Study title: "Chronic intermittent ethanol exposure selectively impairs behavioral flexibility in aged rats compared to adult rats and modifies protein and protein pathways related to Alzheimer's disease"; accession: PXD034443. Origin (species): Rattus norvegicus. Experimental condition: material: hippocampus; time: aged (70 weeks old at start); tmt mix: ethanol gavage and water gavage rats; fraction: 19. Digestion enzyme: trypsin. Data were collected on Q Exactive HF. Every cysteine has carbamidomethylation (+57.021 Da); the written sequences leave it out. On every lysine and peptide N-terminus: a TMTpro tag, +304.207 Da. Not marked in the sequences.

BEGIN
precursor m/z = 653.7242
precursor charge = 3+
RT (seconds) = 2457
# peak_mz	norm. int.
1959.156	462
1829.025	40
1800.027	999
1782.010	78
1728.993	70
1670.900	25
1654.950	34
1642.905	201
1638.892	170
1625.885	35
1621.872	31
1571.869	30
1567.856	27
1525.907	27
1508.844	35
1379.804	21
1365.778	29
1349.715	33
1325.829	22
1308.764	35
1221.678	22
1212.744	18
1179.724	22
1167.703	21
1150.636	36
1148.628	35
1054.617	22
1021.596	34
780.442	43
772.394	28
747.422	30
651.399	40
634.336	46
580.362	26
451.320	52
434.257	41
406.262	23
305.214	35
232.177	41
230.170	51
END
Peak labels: intact tag = 305.214, a1 = 406.262, b1 = 434.257, y1 = 451.320, y2 = 580.362, b3 = 634.336, y3 = 651.399, b4 = 747.422, y4 = 780.442, b5 = 1179.724, y5 = 1212.744, b6 = 1308.764, y6 = 1325.829, b7 = 1379.804, b8 = 1508.844, y8 = 1525.907, parent = 1959.156
Leading candidate: EAELKEAEK [0.99]
PTMs: only the fixed ones; Elemental formula: C68[13C]21H150N14[15N]6O27; Backbone bonds with an ion: 7 of 8; Neutral mass: 1958.151 Da; Order not fixed by the main ion series: A2-E3